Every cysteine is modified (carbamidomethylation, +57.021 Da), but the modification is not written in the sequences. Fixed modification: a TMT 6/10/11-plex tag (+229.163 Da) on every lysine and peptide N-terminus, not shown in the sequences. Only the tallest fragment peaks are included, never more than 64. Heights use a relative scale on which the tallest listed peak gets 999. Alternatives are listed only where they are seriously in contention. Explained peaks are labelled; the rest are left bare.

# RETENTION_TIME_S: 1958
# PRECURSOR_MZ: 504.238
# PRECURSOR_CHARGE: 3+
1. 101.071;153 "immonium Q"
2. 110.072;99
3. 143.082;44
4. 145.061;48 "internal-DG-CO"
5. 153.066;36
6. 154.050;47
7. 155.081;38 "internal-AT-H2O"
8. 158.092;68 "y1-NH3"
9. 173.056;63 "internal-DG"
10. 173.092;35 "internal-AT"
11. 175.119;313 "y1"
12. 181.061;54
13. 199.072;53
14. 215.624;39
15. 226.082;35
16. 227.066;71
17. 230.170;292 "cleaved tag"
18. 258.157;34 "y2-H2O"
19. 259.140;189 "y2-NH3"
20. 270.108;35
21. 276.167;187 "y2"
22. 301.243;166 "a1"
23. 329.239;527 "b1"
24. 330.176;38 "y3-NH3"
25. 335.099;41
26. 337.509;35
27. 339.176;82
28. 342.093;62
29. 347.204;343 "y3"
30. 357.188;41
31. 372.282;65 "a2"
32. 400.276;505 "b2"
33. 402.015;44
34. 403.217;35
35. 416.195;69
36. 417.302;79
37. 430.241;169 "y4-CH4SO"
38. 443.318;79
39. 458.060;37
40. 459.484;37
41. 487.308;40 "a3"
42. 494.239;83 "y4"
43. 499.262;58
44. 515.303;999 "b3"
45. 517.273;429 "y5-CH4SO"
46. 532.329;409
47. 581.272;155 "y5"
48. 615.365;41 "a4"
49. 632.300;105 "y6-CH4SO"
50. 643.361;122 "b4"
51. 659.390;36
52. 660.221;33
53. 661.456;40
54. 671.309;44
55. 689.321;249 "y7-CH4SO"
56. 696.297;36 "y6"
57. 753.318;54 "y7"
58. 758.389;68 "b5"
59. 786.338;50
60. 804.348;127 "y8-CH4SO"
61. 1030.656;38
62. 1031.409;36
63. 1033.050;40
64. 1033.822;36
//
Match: VADQDGDSM[+15.9949]ATR (prob. 0.99)
Modified residues: oxidation on M9
Calculated monoisotopic mass: 1509.6932 Da
Share of listed intensity explained: 74%
Backbone bonds with an ion: 11 of 11
Taxon: Mus musculus
Precursor neutral mass: 1509.692 Da

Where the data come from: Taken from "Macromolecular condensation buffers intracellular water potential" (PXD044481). Sample: Mus musculus. Recorded for this sample: material: primary lung fibroblasts; tmt channels: control, hypoosmotic, hyperosmotic, low temperature, high temperature (duplicates) mixed in one run. Digestion of the proteins employed trypsin. Spectra from Q Exactive, fragmentation method HCD.